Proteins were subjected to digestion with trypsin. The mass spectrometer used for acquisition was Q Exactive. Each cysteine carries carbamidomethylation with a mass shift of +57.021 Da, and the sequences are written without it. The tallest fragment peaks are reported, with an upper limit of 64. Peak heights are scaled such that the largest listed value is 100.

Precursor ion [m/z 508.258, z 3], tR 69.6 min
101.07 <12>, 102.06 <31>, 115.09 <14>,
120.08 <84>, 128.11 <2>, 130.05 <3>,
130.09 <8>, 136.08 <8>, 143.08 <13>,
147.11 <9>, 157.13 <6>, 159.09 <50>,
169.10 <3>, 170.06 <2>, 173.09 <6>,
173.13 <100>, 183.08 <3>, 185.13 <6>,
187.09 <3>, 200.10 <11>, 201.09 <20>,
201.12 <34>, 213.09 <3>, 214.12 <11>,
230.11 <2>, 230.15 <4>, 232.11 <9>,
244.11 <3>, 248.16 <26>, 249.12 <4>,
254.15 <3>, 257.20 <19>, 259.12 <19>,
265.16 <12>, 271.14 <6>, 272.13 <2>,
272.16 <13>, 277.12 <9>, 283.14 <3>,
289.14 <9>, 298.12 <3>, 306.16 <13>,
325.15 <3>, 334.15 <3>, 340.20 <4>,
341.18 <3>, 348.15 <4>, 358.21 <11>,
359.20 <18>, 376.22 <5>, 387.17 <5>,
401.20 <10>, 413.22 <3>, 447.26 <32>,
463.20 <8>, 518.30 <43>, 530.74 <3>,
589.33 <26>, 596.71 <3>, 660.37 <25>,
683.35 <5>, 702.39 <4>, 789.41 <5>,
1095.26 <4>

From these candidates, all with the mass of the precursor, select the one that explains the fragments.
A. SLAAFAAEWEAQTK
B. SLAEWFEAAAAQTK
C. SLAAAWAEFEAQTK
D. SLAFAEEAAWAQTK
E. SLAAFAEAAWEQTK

B, that is, SLAEWFEAAAAQTK. In terms of matched b and y ions, the counts are 6 for A, 11 for B, 6 for C, 6 for D and 5 for E.

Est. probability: 99%
Interpreted peaks: 101.07 (imm. Q), 102.06 (imm. E), 115.09 (AA-CO internal), 120.08 (imm. F), 130.09 (y1-NH3), 143.08 (AA internal), 147.11 (y1), 157.13 (LA-CO internal), 159.09 (imm. W), 173.09 (AE-CO internal), 173.13 (a2), 183.08 (AE-H2O internal), 185.13 (LA internal), 200.10 (AQ internal), 201.09 (AE internal), 201.12 (b2), 214.12 (AAA internal), 230.11 (QT internal), 230.15 (y2-H2O), 248.16 (y2), 249.12 (FE-CO internal), 254.15 (b3-H2O), 271.14 (AAQ internal), 272.13 (EAA internal), 272.16 (b3), 277.12 (FE internal), 348.15 (FEA internal), 358.21 (y3-H2O), 359.20 (y3-NH3), 376.22 (y3), 387.17 (AEW internal), 401.20 (b4), 447.26 (y4), 463.20 (EWF internal), 518.30 (y5), 589.33 (y6), 660.37 (y7), 789.41 (y8)